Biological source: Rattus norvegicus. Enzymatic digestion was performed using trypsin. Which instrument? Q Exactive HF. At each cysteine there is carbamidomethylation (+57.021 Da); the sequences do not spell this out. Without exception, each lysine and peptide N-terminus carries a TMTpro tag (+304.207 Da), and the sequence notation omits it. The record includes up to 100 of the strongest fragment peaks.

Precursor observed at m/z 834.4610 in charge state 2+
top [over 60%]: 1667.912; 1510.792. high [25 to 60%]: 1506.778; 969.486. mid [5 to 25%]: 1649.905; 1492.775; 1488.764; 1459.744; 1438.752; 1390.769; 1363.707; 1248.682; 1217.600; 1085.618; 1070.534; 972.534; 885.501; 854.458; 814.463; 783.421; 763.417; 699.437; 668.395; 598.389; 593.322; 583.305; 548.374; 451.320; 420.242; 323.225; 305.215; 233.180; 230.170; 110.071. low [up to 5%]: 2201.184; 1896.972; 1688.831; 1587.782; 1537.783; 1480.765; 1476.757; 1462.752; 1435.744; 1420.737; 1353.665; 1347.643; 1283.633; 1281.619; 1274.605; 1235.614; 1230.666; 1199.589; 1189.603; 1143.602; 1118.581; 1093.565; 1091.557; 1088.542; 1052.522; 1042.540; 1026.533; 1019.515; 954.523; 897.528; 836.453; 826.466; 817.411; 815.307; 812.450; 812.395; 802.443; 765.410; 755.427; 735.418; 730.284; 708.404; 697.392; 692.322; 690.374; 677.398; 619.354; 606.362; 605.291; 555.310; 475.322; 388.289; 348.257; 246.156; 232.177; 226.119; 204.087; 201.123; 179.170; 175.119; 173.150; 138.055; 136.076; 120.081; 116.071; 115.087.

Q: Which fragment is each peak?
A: y1 +K (451.32); y2 +F (598.39); y3 +T (699.44); y4 +D (814.46); y5 +A (885.50); y6 +S (972.53); y7 +L (1085.62); y8 +Y (1248.68); b1 +D (420.24); b2 +Y (583.31); b4 +LS (783.42); b5 +A (854.46); b6 +D (969.49); b7 +T (1070.53); b8 +F (1217.60); y6-H2O (954.52); y8-H2O (1230.67); b4-H2O (765.41); b5-H2O (836.45); b7-H2O (1052.52); b8-H2O (1199.59); a2 (555.31); a3 (668.40); a4 (755.43); a5 (826.47); a7 (1042.54); a8 (1189.60); parent (1667.91); imm(F) (120.08); imm(Y) (136.08); tag ion (305.22)

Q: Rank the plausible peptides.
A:
1) DYLSADTFK: 99%

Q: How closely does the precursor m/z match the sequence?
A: The m/z calculates to 834.4604, so the error is +0.7 ppm.

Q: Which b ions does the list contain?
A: b1, b2, b4, b5, b6, b7 and b8.